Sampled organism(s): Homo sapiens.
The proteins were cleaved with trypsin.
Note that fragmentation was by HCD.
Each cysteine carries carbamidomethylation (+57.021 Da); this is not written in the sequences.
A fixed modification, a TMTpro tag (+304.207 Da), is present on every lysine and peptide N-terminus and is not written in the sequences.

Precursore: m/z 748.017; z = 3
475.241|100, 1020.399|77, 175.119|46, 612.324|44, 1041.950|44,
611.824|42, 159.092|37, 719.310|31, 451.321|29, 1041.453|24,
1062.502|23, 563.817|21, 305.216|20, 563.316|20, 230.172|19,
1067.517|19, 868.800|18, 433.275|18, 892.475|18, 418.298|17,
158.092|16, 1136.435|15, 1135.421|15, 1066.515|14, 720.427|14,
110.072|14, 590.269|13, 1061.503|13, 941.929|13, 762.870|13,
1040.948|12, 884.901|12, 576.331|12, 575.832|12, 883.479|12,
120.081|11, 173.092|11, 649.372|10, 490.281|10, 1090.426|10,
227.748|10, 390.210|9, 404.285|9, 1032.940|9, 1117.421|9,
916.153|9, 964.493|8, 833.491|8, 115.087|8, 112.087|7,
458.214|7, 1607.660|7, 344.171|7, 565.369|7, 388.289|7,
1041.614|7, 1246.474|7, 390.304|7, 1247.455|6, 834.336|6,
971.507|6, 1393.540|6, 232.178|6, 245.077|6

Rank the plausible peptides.
IFREEQN(deam)GEDEDGGWR
Confidence: 0.99

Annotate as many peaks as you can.
112.087: immonium R-NH3
120.081: immonium F
158.092: y1-NH3
159.092: immonium W
175.119: y1
245.077: int(ED)
305.216: tag ion
344.171: y2-NH3
390.304: a1
418.298: b1
458.214: y4-NH3
475.241: y4
490.281: b5^2
565.369: b2
590.269: y5
611.824: b7^2
612.324: b7^2+i
719.310: y6
833.491: b4-NH3
834.336: y7
1020.399: y9
1117.421: y10-H2O
1135.421: y10
1136.435: y10+i
1246.474: y11-NH3

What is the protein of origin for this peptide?
GRB10-interacting GYF protein 2 (GIGYF2, Q6Y7W6), residues 206 to 221.

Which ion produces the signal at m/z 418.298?
The signal at m/z 418.298 is annotated b1: the first residue (I), charge 1+.